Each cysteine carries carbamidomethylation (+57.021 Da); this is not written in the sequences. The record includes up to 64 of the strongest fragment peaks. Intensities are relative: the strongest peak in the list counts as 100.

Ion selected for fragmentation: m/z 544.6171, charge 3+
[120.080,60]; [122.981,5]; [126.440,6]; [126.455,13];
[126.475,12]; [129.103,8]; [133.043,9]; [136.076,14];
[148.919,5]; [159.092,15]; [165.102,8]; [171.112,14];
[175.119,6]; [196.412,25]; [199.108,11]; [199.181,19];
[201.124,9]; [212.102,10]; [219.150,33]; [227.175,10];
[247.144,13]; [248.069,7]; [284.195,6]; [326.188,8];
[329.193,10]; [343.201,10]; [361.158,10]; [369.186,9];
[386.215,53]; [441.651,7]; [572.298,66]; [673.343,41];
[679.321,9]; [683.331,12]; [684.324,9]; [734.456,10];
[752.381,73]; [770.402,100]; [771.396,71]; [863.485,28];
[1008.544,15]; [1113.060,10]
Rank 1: VFCSLAALPTWGPGR
Match probability: 0.99
Chemical formula: C75H114N20O19S | Calculated mass: 1630.8290 Da | Explained intensity: 65% | Bonds covered: 7 of 14 | From protein: Uncharacterized protein (SMACR_05922, A0A8S9A0C2) | Taxon: Sordaria macrospora | Order not shown by the fragments: V1-F2, C3-L8, P13-G14
Fragment ions:
[120.080,60] (immonium F); [122.981,5] (?); [126.440,6] (?); [126.455,13] (?);
[126.475,12] (?); [129.103,8] (?); [133.043,9] (immonium C(cam)); [136.076,14] (?);
[148.919,5] (?); [159.092,15] (immonium W); [165.102,8] (y3++); [171.112,14] (int PT-CO);
[175.119,6] (y1+); [196.412,25] (?); [199.108,11] (int PT); [199.181,19] (?);
[201.124,9] (int SL); [212.102,10] (int GPG); [219.150,33] (a2+); [227.175,10] (?);
[247.144,13] (b2+); [248.069,7] (int CS); [284.195,6] (?); [326.188,8] (?);
[329.193,10] (y3+); [343.201,10] (int SLAA); [361.158,10] (int CSL); [369.186,9] (y4-NH3+);
[386.215,53] (y4+); [441.651,7] (?); [572.298,66] (y5+); [673.343,41] (y6+);
[679.321,9] (?); [683.331,12] (?); [684.324,9] (?); [734.456,10] (?);
[752.381,73] (y7-H2O+); [770.402,100] (y7+); [771.396,71] (?); [863.485,28] (?);
[1008.544,15] (?); [1113.060,10] (?)

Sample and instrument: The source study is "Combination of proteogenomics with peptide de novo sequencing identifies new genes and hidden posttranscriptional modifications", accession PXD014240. The sample was sourced from Sordaria macrospora. Conditions of this sample: strain: R19027 (wild type); genotype: wild type; genome: PRJNA391581; material: mycelium; time: 7 days; medium: BMM liquid medium; method: trypsin digestion, pH 8. Enzymatic digestion was performed using trypsin.